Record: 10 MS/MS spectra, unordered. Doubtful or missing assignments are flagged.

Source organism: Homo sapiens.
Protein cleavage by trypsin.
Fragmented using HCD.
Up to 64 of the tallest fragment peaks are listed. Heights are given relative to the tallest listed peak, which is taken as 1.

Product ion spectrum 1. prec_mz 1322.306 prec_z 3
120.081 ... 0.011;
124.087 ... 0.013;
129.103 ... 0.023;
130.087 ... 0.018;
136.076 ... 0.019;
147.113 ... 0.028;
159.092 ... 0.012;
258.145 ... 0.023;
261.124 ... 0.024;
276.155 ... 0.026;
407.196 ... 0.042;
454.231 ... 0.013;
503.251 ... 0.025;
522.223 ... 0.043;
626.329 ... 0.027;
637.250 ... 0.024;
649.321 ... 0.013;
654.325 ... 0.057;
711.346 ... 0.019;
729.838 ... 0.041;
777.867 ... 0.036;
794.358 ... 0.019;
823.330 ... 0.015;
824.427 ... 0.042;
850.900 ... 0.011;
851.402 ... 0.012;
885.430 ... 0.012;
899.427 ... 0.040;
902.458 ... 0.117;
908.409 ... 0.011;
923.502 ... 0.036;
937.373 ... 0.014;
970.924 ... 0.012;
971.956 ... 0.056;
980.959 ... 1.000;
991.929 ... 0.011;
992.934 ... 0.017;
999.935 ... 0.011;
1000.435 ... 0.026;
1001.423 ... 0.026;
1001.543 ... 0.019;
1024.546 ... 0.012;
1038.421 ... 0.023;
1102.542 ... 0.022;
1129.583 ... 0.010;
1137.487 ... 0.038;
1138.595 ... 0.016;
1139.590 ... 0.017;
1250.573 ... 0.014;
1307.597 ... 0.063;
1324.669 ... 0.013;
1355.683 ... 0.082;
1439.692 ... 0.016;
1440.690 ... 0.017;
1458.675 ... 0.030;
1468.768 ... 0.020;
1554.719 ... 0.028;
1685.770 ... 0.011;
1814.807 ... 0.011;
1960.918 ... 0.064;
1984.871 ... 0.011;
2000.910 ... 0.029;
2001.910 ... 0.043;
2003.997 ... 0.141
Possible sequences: {"(+43.01)-DSYVGDEAQSKRGILTLKYPIEHGIITNWDDMEK": "fairly confident, 90%"}
Mods: carbamylation on the N-terminus
Precursor neutral mass: 3963.896 Da
Peaks accounted for: 129.103 [y1-H2O]; 130.087 [y1-NH3]; 136.076 [immonium Y]; 147.113 [y1]; 159.092 [immonium W]; 258.145 [y2-H2O]; 261.124 [YP internal]; 276.155 [y2]; 407.196 [y3]; 503.251 [YPIE internal]; 522.223 [y4]; 637.250 [y5]; 729.838 [y12(2+)]; 794.358 [y13(2+)]; 823.330 [y6]; 850.900 [y14(2+)]; 851.402 [y14(2+) 13C]; 899.427 [y15(2+)]; 937.373 [y7]; 971.956 [y16-H2O(2+)]; 980.959 [y16(2+)]; 1038.421 [y8]; 1458.675 [y12]; 1960.918 [y16]

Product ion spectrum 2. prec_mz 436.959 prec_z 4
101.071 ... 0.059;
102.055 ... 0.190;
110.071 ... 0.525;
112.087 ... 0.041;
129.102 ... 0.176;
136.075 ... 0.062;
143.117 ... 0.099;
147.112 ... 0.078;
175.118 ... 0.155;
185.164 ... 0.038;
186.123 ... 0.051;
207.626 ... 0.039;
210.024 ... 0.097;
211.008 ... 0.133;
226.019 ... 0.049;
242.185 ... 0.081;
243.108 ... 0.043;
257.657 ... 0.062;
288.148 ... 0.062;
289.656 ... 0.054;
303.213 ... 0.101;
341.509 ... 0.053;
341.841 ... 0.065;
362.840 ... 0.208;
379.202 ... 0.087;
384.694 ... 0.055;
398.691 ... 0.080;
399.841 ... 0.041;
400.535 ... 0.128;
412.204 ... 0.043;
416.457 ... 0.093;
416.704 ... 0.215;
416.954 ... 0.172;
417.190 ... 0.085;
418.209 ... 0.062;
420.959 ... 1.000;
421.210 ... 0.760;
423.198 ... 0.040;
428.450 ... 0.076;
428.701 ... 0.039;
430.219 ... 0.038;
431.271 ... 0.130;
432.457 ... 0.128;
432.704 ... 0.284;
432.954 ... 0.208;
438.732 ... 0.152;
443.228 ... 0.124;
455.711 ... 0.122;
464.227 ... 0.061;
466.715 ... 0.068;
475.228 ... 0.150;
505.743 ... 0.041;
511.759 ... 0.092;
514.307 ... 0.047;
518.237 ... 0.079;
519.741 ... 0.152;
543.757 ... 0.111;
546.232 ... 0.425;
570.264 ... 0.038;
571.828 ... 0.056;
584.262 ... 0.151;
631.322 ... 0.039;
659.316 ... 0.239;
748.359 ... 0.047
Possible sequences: {"RMEELHNQEM(+15.99)QKR": "confident, 99%"}
Mods: oxidation on M10
Precursor neutral mass: 1743.807 Da
Peaks accounted for: 101.071 [immonium Q]; 102.055 [immonium E]; 110.071 [immonium H]; 112.087 [immonium R-NH3]; 175.118 [y1]; 207.626 [y3-NH3(2+)]; 243.108 [NQ internal]; 257.657 [y4-CH4SO(2+)]; 288.148 [b2]; 289.656 [y4(2+)]; 303.213 [y2]; 362.840 [y8(3+)]; 398.691 [b6(2+)]; 400.535 [y9(3+)]; 417.190 [b3]; 418.209 [y6(2+)]; 420.959 [prec-CH4SO(4+)]; 421.210 [prec-CH4SO(4+) 13C]; 431.271 [y3]; 432.457 [prec-H2O(4+)]; 432.704 [prec-NH3(4+)]; 432.954 [prec-NH3(4+) 13C]; 443.228 [y7-CH4SO(2+)]; 455.711 [b7(2+)]; 466.715 [y7-NH3(2+)]; 475.228 [y7(2+)]; 511.759 [y8-CH4SO(2+)]; 514.307 [y4-CH4SO]; 518.237 [a4]; 519.741 [b8(2+)]; 543.757 [y8(2+)]; 546.232 [b4]; 584.262 [b9(2+)]; 631.322 [a5]; 659.316 [b5]

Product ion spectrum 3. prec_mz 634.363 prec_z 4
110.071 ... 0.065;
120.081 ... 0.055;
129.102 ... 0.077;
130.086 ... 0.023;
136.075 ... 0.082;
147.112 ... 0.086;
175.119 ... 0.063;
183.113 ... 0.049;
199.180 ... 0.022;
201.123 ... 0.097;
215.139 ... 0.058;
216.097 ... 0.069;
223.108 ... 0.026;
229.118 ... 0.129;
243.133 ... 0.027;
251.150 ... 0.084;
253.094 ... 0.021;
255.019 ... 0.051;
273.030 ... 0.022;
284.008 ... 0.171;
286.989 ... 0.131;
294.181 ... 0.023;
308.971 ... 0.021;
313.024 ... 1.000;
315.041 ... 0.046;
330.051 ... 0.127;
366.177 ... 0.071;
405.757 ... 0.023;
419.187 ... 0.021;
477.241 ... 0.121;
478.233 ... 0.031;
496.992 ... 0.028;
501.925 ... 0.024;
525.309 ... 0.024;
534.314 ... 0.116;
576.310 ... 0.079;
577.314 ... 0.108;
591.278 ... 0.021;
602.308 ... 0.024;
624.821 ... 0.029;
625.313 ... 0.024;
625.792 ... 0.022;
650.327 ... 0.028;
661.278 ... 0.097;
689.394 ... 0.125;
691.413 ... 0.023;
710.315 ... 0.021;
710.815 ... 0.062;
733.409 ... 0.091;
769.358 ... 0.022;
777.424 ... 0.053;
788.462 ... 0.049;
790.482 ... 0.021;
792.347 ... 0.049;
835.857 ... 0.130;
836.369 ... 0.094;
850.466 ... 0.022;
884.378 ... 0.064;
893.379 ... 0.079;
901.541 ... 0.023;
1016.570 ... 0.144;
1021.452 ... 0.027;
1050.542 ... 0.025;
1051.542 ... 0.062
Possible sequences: {"(+42.01)-ALRDAKLDKSQIHDIVLVGGSTR": "fairly confident, 90%"}
Mods: acetylation on the N-terminus
Precursor neutral mass: 2533.423 Da
Peaks accounted for: 110.071 [immonium H]; 175.119 [y1]; 477.241 [y5]; 576.310 [y6]; 577.314 [y11(2+)]; 689.394 [y7]; 788.462 [y8]; 901.541 [y9]; 1016.570 [y10]

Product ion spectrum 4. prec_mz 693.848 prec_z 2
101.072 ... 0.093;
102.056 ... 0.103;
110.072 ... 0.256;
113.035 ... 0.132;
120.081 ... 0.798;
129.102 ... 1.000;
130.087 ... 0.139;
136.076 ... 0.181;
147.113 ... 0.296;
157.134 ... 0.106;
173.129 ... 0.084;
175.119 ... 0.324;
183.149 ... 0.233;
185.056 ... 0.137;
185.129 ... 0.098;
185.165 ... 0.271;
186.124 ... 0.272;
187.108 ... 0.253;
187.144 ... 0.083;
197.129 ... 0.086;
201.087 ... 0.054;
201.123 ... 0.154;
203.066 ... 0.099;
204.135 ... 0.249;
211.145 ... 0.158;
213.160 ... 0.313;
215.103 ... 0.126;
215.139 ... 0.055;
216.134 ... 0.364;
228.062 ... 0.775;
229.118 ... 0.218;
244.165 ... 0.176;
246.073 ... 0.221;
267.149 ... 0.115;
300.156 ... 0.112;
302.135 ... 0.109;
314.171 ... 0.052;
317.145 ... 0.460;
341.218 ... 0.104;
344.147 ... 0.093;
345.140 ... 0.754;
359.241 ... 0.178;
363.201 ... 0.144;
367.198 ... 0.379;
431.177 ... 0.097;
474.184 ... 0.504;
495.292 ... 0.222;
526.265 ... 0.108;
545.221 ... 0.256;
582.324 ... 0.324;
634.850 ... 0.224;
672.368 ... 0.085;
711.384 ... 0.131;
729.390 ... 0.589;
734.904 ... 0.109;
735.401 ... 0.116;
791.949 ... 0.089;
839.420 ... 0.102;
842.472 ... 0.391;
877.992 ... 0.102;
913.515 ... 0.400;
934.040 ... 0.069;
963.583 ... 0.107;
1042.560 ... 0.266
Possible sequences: {"(+43.01)-SDVEAIFSKYGK": "confident, 99%"}
Mods: carbamylation on the N-terminus
Precursor neutral mass: 1385.681 Da
Peaks accounted for: 102.056 [immonium E]; 120.081 [immonium F]; 129.102 [y1-H2O]; 130.087 [y1-NH3]; 136.076 [immonium Y]; 147.113 [y1]; 157.134 [AI-CO internal]; 185.129 [AI internal]; 186.124 [y2-H2O]; 187.108 [y2-NH3]; 201.087 [EA internal]; 201.123 [VE-CO internal]; 204.135 [y2]; 215.103 [DV internal]; 216.134 [SK internal]; 228.062 [b2-H2O]; 229.118 [VE internal]; 246.073 [b2]; 300.156 [VEA internal]; 314.171 [EAI internal]; 317.145 [a3]; 344.147 [DVE internal]; 345.140 [b3]; 363.201 [FSK internal]; 367.198 [y3]; 474.184 [b4]; 495.292 [y4]; 526.265 [FSKY internal]; 545.221 [b5]; 582.324 [y5]; 711.384 [y6-H2O]; 729.390 [y6]; 842.472 [y7]; 913.515 [y8]; 1042.560 [y9]

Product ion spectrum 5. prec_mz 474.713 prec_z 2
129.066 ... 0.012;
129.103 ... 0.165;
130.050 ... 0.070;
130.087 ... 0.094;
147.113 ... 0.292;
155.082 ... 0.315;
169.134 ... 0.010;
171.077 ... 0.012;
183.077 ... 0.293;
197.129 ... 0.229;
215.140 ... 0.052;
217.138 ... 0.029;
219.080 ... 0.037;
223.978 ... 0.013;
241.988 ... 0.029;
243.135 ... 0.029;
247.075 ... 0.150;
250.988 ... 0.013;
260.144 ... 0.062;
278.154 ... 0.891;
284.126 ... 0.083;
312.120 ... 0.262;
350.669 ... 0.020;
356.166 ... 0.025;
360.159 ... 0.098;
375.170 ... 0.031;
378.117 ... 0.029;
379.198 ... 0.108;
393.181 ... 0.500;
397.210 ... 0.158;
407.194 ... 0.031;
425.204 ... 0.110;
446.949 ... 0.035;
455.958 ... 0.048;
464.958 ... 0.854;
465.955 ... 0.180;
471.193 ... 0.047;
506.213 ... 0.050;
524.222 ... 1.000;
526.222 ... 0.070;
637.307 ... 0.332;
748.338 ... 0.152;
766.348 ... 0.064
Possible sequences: {"(-17.03)-QAEIMDMK": "confident, 99%"}
Mods: cyclisation to pyroglutamate on the N-terminus
Precursor neutral mass: 947.411 Da
Peaks accounted for: 129.103 [y1-H2O]; 130.087 [y1-NH3]; 147.113 [y1]; 155.082 [a2]; 183.077 [b2]; 215.140 [EI-CO internal]; 219.080 [MD-CO internal]; 243.135 [EI internal]; 247.075 [MD internal]; 260.144 [y2-H2O]; 278.154 [y2]; 284.126 [a3]; 312.120 [b3]; 360.159 [IMD internal]; 375.170 [y3-H2O]; 378.117 [MDM internal]; 393.181 [y3]; 397.210 [a4]; 407.194 [b4-H2O]; 425.204 [b4]; 506.213 [y4-H2O]; 524.222 [y4]; 637.307 [y5]; 748.338 [y6-H2O]; 766.348 [y6]

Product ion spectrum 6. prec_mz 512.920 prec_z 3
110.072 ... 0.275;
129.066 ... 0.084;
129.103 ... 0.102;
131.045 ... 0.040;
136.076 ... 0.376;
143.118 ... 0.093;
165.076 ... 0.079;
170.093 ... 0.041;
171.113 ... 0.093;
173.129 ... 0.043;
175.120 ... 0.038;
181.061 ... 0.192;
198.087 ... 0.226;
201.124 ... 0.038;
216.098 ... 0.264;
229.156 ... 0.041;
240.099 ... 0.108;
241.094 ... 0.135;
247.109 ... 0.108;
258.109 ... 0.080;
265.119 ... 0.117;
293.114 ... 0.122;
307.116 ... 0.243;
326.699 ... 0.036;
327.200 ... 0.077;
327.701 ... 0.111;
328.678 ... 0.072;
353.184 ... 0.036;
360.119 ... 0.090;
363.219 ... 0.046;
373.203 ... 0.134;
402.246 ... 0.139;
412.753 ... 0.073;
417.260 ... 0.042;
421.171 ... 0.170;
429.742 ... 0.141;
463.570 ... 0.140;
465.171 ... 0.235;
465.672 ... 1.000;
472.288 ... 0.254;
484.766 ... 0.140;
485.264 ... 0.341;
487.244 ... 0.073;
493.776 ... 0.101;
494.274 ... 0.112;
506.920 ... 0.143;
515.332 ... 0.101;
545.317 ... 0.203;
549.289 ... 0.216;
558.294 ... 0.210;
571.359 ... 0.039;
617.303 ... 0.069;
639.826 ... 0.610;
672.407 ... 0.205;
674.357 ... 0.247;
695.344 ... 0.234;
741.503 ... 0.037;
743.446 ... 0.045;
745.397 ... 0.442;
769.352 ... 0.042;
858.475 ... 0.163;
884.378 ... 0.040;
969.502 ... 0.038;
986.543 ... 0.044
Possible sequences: {"(+43.01)-SQYEQLAEQNRK": "confident, 99%"}
Mods: carbamylation on the N-terminus
Precursor neutral mass: 1535.738 Da
Peaks accounted for: 129.103 [y1-H2O]; 131.045 [b1]; 136.076 [immonium Y]; 240.099 [EQ-H2O internal]; 241.094 [b2-H2O]; 258.109 [EQ internal]; 265.119 [YE-CO internal]; 293.114 [YE internal]; 328.678 [y5-H2O(2+)]; 373.203 [y6(2+)]; 417.260 [y3]; 421.171 [QYE internal]; 429.742 [y7(2+)]; 484.766 [y8-H2O(2+)]; 485.264 [y8-NH3(2+)]; 493.776 [y8(2+)]; 494.274 [y8(2+) 13C]; 506.920 [prec-H2O(3+)]; 545.317 [y4]; 549.289 [y9-H2O(2+)]; 558.294 [y9(2+)]; 639.826 [y10(2+)]; 674.357 [y5]; 695.344 [y11-NH3(2+)]; 745.397 [y6]; 858.475 [y7]; 969.502 [y8-NH3]; 986.543 [y8]

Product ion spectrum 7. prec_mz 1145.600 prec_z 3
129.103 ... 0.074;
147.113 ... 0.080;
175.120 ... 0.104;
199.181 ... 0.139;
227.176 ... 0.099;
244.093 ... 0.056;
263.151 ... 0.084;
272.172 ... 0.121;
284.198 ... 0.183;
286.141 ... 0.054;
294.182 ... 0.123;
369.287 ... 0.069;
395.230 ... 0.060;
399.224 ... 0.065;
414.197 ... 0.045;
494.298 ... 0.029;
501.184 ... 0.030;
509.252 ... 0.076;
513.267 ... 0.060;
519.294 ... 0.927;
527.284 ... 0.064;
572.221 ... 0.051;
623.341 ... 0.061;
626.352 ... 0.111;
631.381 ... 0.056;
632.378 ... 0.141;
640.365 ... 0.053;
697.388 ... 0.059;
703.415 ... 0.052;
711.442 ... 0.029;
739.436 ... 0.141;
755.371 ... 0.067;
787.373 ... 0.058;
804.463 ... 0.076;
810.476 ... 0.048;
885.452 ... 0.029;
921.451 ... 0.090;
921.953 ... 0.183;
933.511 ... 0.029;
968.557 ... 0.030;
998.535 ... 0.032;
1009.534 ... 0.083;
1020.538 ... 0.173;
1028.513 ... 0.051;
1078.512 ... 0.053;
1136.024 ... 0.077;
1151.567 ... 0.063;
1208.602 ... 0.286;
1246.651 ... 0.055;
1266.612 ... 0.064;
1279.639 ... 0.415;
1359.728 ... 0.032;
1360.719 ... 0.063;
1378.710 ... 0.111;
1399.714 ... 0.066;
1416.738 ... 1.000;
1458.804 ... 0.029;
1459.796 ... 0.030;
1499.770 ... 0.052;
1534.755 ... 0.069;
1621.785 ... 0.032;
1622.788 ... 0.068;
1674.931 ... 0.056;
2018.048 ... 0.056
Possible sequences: {"(+42.01)-FVSELWKDVDRIIGLDQVAGMSETALPGAFK": "fairly confident, 85%"}
Mods: acetylation on the N-terminus
Precursor neutral mass: 3433.778 Da
Peaks accounted for: 129.103 [y1-H2O]; 147.113 [y1]; 199.181 [II-CO internal]; 227.176 [II internal]; 244.093 [DQ internal]; 284.198 [IIG internal]; 286.141 [GLD internal]; 294.182 [y2]; 399.224 [IGLD internal]; 414.197 [GLDQ internal]; 519.294 [y5]; 632.378 [y6]; 703.415 [y7]; 804.463 [y8]; 933.511 [y9]; 1009.534 [y20(2+)]; 1020.538 [y10]; 1208.602 [y12]; 1279.639 [y13]; 1378.710 [y14]; 1399.714 [b11-H2O]; 1621.785 [y16]

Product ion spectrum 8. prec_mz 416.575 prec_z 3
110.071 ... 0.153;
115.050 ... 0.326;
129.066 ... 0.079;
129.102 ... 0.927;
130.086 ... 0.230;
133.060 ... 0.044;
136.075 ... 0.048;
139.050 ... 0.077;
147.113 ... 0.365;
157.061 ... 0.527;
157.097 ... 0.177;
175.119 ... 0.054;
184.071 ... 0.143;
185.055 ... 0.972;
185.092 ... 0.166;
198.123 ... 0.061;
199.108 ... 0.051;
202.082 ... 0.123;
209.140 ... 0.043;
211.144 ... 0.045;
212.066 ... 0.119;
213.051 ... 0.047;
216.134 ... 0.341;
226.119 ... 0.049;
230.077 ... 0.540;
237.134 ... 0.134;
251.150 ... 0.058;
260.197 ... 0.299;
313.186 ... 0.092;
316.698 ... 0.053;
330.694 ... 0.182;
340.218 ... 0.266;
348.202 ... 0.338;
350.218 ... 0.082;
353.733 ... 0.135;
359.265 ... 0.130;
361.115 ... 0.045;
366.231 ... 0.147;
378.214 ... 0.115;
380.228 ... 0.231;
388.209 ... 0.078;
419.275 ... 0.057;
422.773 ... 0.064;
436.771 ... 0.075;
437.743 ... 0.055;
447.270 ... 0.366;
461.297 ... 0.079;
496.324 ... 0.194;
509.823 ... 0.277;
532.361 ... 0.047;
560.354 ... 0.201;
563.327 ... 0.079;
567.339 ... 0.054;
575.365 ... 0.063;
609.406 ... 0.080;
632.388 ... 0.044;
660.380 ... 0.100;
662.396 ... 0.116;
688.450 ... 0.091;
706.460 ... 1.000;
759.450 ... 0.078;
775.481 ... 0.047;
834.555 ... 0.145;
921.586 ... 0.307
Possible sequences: {"NN(+0.98)PSKPLHVIK": "leaning, 80%", "N(+0.98)NPSKPLHVIK": "doubtful, 15%"}
Positional isomers that this scan does not fully resolve.
Precursor neutral mass: 1246.703 Da
Peaks accounted for, assuming the first: 110.071 [immonium H]; 129.102 [y1-H2O]; 130.086 [y1-NH3]; 147.113 [y1]; 202.082 [a2]; 212.066 [b2-H2O]; 213.051 [b2-NH3]; 230.077 [b2]; 260.197 [y2]; 313.186 [PSK internal]; 340.218 [y9(3+)]; 348.202 [PLH internal]; 350.218 [LHV internal]; 353.733 [y6(2+)]; 359.265 [y3]; 447.270 [PLHV internal]; 461.297 [y8(2+)]; 496.324 [y4]; 509.823 [y9(2+)]; 560.354 [PLHVI internal]; 567.339 [y10(2+)]; 609.406 [y5]; 660.380 [PSKPLH internal]; 706.460 [y6]; 834.555 [y7]; 921.586 [y8]

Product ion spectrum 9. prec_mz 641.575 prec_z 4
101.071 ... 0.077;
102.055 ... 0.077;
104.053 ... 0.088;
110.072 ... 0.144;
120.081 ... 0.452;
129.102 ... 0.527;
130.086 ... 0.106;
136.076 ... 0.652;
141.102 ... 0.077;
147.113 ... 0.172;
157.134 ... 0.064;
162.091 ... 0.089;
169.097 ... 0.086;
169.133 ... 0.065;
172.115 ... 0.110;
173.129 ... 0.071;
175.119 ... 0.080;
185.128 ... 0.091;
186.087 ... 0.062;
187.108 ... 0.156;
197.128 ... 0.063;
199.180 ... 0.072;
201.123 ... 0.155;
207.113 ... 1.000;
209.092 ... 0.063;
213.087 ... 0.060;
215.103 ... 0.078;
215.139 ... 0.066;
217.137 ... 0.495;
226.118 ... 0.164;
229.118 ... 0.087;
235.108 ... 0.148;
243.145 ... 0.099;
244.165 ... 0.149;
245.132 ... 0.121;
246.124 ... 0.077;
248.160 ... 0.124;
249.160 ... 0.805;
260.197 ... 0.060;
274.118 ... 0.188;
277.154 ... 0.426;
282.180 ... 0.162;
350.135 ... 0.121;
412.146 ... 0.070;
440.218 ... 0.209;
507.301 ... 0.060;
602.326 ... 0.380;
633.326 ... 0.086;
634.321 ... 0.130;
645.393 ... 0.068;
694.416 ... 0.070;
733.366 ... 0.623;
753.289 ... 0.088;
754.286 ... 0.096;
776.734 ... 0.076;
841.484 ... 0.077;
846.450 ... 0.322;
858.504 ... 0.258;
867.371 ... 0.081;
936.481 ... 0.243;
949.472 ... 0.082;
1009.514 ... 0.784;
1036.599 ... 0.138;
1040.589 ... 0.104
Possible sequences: {"SFDVN(+0.98)KPGC(+57.02)EVDDLKGGVAGGSILK": "leaning, 75%", "SFDVNKPGC(+57.02)EVDDLKGGVAGGSILK isolated at M+1": "doubtful, 15%"}
The extra dalton could be deamidation or an isotope peak.
Precursor neutral mass: 2562.271 Da
Peaks accounted for, assuming the first: 102.055 [immonium E]; 120.081 [immonium F]; 129.102 [y1-H2O]; 130.086 [y1-NH3]; 147.113 [y1]; 186.087 [AGG internal]; 207.113 [a2]; 235.108 [b2]; 243.145 [KGG internal]; 260.197 [y2]; 350.135 [b3]; 645.393 [y7]; 841.484 [y10-NH3]; 858.504 [y10]; 936.481 [y19(2+)]

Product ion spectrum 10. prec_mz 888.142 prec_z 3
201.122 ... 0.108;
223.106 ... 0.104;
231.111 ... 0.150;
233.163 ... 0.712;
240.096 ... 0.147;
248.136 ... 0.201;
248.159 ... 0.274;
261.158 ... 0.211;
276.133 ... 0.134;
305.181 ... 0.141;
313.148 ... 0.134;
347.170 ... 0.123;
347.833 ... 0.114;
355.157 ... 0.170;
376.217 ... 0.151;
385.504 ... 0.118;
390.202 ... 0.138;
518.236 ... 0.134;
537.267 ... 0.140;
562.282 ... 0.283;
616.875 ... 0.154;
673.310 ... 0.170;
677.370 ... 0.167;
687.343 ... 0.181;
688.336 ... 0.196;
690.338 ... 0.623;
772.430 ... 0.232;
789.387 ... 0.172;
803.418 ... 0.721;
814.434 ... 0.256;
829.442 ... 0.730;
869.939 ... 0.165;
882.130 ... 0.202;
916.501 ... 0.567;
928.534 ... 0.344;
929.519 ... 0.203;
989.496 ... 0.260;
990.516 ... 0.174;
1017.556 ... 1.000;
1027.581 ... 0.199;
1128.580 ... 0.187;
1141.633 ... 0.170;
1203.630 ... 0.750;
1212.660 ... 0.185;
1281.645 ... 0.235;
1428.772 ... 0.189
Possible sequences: {"FLEQQN(+0.98)KVLETKWTLLQEQGTK": "tentative, 45%", "FLEQQ(+0.98)NKVLETKWTLLQEQGTK": "doubtful, 25%", "FLEQ(+0.98)QNKVLETKWTLLQEQGTK": "doubtful, 20%"}
Positional isomers that this scan does not fully resolve.
Precursor neutral mass: 2661.404 Da
Peaks accounted for, assuming the first: 233.163 [a2]; 248.159 [y2]; 261.158 [b2]; 305.181 [y3]; 390.202 [b3]; 562.282 [y5]; 673.310 [y6-NH3]; 690.338 [y6]; 803.418 [y7]; 814.434 [b13-H2O(2+)]; 829.442 [y14-NH3(2+)]; 882.130 [prec-H2O(3+)]; 916.501 [y8]; 1017.556 [y9]; 1128.580 [y19-NH3(2+)]; 1203.630 [y10]